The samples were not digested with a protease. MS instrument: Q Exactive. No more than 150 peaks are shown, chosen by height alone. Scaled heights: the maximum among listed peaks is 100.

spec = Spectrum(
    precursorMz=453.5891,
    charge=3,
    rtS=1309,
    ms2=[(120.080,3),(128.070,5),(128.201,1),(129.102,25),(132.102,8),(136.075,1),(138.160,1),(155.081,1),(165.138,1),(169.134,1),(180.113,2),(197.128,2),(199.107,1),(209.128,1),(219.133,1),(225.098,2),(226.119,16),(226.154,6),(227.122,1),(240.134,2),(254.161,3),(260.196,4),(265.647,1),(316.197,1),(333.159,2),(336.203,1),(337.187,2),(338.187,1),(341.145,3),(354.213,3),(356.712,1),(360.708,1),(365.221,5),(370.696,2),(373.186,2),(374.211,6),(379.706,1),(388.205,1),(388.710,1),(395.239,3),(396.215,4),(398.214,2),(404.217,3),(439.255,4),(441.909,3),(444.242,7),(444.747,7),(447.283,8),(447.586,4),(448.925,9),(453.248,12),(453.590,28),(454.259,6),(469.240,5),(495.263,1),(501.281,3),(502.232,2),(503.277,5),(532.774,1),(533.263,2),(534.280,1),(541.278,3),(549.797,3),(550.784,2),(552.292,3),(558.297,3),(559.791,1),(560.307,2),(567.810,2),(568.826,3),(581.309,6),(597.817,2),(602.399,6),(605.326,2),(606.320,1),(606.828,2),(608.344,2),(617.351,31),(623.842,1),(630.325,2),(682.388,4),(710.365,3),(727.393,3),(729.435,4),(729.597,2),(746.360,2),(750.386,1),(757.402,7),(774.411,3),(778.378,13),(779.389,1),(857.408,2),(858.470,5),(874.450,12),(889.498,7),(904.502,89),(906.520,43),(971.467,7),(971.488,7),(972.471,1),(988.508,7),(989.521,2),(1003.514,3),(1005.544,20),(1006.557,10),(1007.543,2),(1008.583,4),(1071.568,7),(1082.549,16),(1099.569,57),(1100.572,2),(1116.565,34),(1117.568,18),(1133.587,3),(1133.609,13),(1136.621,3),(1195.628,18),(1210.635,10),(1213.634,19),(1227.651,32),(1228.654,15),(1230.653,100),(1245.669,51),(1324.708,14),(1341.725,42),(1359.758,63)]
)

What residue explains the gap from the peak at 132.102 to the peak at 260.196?
Gap of 128.094 observed, consistent with residue mass 128.095 for lysine (K).

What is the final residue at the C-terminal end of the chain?
L/I, that is, leucine or isoleucine.

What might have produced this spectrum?
KPQFEGRAGQKL
Confidence in the match: very high, 99%

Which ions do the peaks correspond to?
* 120.080 = immonium F
* 132.102 = y1
* 209.128 = b2-NH3
* 226.154 = b2
* 260.196 = y2
* 336.203 = b3-H2O
* 337.187 = b3-NH3
* 354.213 = b3
* 356.712 = y7-NH3^2+
* 365.221 = y7^2+
* 373.186 = internal-PQF
* 447.586 = prec-H2O^3+
* 453.590 = prec^3+
* 501.281 = b4
* 502.232 = internal-PQFE
* 503.277 = y9^2+
* 541.278 = b10-H2O^2+
* 558.297 = y10-H2O^2+
* 605.326 = b11-H2O^2+
* 606.828 = y11-H2O^2+
* 630.325 = b5
* 729.435 = y7
* 858.470 = y8
* 988.508 = y9-NH3
* 989.521 = y9-NH3 isotope
* 1005.544 = y9
* 1071.568 = a10
* 1099.569 = b10
* 1100.572 = b10 isotope
* 1116.565 = y10-NH3
* 1117.568 = y10-NH3 isotope
* 1133.609 = y10
* 1210.635 = b11-NH3
* 1213.634 = y11-NH3
* 1227.651 = b11
* 1228.654 = b11 isotope
* 1230.653 = y11

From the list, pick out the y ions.
y1, y2, y7, y8, y9, y10 and y11.

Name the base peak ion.
Ion y11 is the peak at m/z 1230.653: the last 11 residues (PQFEGRAGQKL), charge 1+.

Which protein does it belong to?
Nucleolar protein 8 (NOL8, Q76FK4), residues 855 to 866.